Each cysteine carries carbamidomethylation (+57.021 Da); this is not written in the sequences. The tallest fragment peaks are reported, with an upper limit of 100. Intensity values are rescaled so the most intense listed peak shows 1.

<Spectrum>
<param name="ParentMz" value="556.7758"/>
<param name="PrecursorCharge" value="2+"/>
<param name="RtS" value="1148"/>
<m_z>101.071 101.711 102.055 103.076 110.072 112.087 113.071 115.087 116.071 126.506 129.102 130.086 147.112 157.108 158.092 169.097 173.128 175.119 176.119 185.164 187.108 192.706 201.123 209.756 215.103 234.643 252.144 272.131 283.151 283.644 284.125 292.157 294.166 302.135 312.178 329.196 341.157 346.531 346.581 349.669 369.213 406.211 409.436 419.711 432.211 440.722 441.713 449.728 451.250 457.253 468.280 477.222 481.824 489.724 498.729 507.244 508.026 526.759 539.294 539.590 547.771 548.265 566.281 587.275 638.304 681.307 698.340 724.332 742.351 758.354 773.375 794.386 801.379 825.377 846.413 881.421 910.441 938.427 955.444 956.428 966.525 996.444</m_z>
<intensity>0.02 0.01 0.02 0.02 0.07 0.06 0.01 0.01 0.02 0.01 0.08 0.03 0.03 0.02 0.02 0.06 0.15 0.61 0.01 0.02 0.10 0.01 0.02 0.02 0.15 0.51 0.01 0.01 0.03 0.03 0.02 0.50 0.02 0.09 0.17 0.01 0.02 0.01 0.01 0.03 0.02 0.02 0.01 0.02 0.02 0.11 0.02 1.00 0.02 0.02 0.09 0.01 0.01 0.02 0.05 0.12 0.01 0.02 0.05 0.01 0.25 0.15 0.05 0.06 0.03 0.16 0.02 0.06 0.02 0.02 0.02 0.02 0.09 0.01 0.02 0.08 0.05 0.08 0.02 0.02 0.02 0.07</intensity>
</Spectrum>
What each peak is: 175.119: y1 +R, 312.178: y2 +H, 468.280: y3 +R, 292.157: y4^2 +D, 698.340: y5 +D, 349.669: y5^2, 406.211: y6^2 +I, 449.728: y7^2 +S, 507.244: y8^2 +D, 215.103: b2 +VD, 302.135: b3 +S, 801.379: b7, 938.427: b8 +H, 157.108: y1-H2O, 158.092: y1-NH3, 294.166: y2-H2O, 451.250: y3-NH3, 566.281: y4-NH3, 283.151: y4-H2O^2, 283.644: y4-NH3^2, 681.307: y5-NH3, 341.157: y5-NH3^2, 794.386: y6-NH3, 881.421: y7-NH3, 440.722: y7-H2O^2, 996.444: y8-NH3, 498.729: y8-NH3^2, 284.125: b3-H2O, 187.108: a2, 773.375: a7, 910.441: a8, 547.771: prec-H2O^2, 548.265: prec-NH3^2, 173.128: internal SI-CO, 201.123: internal SI, 110.072: immonium H, 112.087: immonium R-NH3
Sequence: VDSIDDRHR [99%]
Modifications: none
Calculated monoisotopic mass: 1111.5370 Da
Precursor mass error: +0.0 ppm
Matched intensity: 76%
Backbone bonds with an ion: 8 of 8
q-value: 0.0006
Protein: Spectrin beta chain, non-erythrocytic 1 (SPTBN1, Q01082)
Location: 1250-1258
Precursor neutral mass: 1111.537 Da

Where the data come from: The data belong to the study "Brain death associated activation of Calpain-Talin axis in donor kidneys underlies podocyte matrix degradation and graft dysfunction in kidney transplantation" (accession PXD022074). Origin (species): Homo sapiens. Sample details: run type: fraction series; material: kidney cortex biopsy, pooled; fraction: gel slice 04. Cleavage enzyme: trypsin. The experiment used Q Exactive HF as its mass spectrometer.